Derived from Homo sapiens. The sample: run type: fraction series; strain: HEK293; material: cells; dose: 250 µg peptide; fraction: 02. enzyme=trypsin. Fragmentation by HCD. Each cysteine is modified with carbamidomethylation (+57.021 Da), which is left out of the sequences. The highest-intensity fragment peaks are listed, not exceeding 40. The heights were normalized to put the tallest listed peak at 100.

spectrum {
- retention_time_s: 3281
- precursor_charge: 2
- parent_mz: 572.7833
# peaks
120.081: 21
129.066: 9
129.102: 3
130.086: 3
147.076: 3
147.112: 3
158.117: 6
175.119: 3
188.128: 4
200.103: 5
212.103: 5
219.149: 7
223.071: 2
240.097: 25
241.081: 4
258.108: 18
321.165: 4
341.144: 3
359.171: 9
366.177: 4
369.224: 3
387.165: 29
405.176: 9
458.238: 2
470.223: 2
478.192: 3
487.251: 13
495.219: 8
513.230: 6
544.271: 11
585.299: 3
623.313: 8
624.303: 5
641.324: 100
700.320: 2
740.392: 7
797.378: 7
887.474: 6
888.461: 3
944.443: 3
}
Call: EQFVPGPNEK (99%)
Modifications: none
Formula: C51H77N13O17
Monoisotopic mass: 1143.5560 Da
Precursor error: -3.5 ppm
Explained intensity: 77%
Bonds covered: 6 of 9
Protein: Protein O-GlcNAcase (OGA, O60502)
Position in protein: 536-545
Order taken from the database: E1-Q2, P7-E9
Fragment ions:
120.08  immonium F
129.10  y1-H2O
130.09  y1-NH3
147.11  y1
212.10  int PN
240.10  b2-H2O
241.08  b2-NH3
258.11  b2
321.17  y6++
341.14  int PNE
366.18  int PGPN
387.17  b3-H2O
405.18  b3
470.22  y4-NH3
487.25  y4
495.22  int PGPNE
544.27  y5
623.31  y6-H2O
624.30  y6-NH3
641.32  y6
740.39  y7